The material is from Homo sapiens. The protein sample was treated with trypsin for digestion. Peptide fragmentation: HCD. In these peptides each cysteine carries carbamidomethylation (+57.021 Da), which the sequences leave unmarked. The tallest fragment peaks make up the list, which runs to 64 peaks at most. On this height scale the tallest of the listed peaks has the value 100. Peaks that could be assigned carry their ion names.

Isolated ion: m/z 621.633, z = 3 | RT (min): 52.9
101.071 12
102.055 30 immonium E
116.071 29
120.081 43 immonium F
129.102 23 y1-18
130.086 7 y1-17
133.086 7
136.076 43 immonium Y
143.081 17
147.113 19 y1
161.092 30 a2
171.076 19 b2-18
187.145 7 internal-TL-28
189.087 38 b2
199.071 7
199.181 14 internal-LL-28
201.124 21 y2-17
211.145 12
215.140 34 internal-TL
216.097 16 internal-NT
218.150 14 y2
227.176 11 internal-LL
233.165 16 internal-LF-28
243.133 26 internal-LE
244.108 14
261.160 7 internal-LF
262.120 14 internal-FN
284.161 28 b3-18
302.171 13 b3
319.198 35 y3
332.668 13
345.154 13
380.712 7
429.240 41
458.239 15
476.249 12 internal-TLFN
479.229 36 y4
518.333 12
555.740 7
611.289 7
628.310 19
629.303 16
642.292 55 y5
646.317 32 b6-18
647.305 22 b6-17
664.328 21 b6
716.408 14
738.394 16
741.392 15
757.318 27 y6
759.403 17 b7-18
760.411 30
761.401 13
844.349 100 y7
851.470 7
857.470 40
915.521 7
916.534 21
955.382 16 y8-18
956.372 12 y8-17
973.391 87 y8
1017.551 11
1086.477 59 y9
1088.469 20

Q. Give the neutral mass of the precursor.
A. M = (m/z − 1.00728) × 3 = 1861.877 Da.

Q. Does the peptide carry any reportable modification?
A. Negative.

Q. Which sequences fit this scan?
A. STLFNTLLESDYCTAK
Probability: 99%

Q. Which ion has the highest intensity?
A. m/z 844.349: y7, the last 7 residues (SDYCTAK), charge 1+.